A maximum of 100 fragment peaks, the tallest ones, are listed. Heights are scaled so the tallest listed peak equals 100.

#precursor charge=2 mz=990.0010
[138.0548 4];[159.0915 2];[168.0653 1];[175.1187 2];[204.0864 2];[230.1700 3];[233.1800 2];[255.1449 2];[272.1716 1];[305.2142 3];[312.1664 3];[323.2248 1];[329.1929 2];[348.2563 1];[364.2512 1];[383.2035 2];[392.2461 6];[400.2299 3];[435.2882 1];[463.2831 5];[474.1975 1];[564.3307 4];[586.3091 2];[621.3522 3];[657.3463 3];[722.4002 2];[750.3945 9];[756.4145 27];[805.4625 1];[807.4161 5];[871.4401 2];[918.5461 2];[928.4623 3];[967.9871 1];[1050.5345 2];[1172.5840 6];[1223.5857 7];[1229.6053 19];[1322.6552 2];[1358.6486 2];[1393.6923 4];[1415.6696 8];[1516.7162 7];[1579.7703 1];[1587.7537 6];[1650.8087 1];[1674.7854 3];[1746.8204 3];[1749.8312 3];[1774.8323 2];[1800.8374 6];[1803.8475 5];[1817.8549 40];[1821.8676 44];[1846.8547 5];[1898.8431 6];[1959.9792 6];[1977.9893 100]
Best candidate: (tmtpro)-SATGEGPFGDVAWAGPR
Estimated confidence: very high, 99%
Modifications: a TMTpro tag on the N-terminus
Calculated mass: 1977.9869 Da
Precursor error: +0.3 ppm
Intensity explained: 39%
Cleavages seen: 15 of 16
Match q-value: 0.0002
From protein: Potassium voltage-gated channel subfamily KQT member 2 (Kcnq2, O88943)
Residues: 835-851
Measured neutral mass: 1977.987 Da
Order not shown by the fragments: P7-F8
Explained peaks:
- y1, 175.1187
- y2, 272.1716
- y3, 329.1929
- y4, 400.2299
- y5, 586.3091
- y6, 657.3463
- y7, 756.4145
- y8, 871.4401
- y9, 928.4623
- y11, 1172.5840
- y12, 1229.6053
- y13, 1358.6486
- y14, 1415.6696
- y15, 1516.7162
- y16, 1587.7537
- b1, 392.2461
- b2, 463.2831
- b3, 564.3307
- b4, 621.3522
- b5, 750.3945
- b6, 807.4161
- b10, 1223.5857
- b11, 1322.6552
- b12, 1393.6923
- b13, 1579.7703
- b14, 1650.8087
- y2-NH3, 255.1449
- y3-NH3, 312.1664
- y4-NH3, 383.2035
- a1, 364.2512
- a2, 435.2882
- a5, 722.4002
- immonium W, 159.0915
- whole tag, 305.2142

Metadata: Species: Rattus norvegicus. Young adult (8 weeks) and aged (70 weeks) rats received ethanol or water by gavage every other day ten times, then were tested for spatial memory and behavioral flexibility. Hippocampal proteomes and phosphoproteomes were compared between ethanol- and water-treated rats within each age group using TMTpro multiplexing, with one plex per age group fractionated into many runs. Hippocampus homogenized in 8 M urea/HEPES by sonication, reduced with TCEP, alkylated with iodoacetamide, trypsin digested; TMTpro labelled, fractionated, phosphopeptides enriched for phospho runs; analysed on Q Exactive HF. The sample: material: hippocampus; time: aged (70 weeks old at start); tmt mix: ethanol gavage and water gavage rats; fraction: 23. Protease used: trypsin. Spectra were acquired on Q Exactive HF.